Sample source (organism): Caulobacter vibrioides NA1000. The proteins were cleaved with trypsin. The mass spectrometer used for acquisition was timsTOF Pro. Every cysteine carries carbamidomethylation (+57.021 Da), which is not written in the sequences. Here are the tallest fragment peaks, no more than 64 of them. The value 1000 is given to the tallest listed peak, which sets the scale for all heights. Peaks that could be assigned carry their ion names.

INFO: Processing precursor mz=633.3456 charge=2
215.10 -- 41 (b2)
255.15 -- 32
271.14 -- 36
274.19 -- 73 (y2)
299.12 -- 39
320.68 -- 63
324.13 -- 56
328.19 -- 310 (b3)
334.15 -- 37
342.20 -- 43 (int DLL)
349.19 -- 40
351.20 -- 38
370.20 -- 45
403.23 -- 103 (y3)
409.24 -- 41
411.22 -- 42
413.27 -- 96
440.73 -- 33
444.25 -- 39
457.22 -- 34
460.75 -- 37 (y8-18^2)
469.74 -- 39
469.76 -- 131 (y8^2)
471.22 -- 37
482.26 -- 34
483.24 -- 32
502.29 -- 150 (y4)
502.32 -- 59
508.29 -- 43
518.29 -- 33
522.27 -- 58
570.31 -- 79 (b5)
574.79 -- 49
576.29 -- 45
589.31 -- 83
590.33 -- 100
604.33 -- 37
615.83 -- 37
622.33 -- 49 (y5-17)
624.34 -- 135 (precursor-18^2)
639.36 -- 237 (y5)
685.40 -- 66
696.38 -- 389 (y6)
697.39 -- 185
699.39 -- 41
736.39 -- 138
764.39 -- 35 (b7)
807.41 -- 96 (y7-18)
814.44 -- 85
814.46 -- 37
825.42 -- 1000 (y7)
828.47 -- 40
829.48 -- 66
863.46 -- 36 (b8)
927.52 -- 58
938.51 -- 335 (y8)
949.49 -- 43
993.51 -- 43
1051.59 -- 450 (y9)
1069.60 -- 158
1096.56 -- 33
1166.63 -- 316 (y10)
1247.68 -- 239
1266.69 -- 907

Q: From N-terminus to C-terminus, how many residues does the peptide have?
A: The peptide has 11 residues.

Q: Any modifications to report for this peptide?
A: Modifications to report: none.

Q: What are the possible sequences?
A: VDLLEGHVEVR 99%

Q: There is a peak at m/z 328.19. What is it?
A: The signal at m/z 328.19 corresponds to b3, namely the first 3 residues (VDL), charge 1+.

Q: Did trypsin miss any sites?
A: None.